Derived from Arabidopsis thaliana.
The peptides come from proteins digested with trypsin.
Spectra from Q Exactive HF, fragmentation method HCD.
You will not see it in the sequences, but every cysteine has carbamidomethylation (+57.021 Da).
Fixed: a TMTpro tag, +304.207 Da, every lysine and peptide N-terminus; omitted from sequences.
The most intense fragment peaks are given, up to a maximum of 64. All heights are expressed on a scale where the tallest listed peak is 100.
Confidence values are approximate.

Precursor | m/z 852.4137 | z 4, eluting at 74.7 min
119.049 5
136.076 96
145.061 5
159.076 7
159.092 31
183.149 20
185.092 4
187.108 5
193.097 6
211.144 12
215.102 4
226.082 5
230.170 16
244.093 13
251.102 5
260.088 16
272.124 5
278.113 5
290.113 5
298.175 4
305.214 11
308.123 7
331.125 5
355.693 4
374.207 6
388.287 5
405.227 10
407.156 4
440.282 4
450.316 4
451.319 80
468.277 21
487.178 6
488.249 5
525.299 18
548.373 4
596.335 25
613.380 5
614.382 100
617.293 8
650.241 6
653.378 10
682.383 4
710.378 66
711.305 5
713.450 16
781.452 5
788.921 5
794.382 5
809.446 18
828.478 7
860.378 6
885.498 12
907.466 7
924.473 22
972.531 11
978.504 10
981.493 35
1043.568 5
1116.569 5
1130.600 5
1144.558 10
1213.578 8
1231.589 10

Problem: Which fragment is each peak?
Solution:
451.32 y1
614.38 y2
713.45 y3
828.48 y4
885.50 y5
972.53 y6
1043.57 y7
1130.60 y8
1213.58 y18++
468.28 b1
525.30 b2
596.34 b3
710.38 b4
809.45 b5
924.47 b6
981.49 b7
1144.56 b8
1231.59 b9
440.28 a1
682.38 a4
781.45 a5
1116.57 a8
145.06 int. SG
159.08 int. SA
183.15 int. PI-CO
185.09 int. SP
187.11 int. VD-CO
211.14 int. PI
215.10 int. VD
226.08 int. NE-H2O
244.09 int. NE
251.10 int. YS
260.09 int. SGD
272.12 int. VDG
278.11 int. YN
290.11 int. GYS-H2O
298.18 int. SPI
308.12 int. GYS
331.13 int. ASGD
374.21 int. PIY
407.16 int. YNE
487.18 int. NENE
488.25 int. PIYN
617.29 int. PIYNE
136.08 imm(Y)
159.09 imm(W)
305.21 whole tag

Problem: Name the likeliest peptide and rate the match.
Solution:
1) YGANVDGYSPIYNENEWSASGDVYK, very high, 99%
Probable co-eluting peptide: ESDTGLAPPSQWDLVSDK/3 at m/z 851.78, with y3 653.38, b5 794.38, b6 907.47, b7 978.50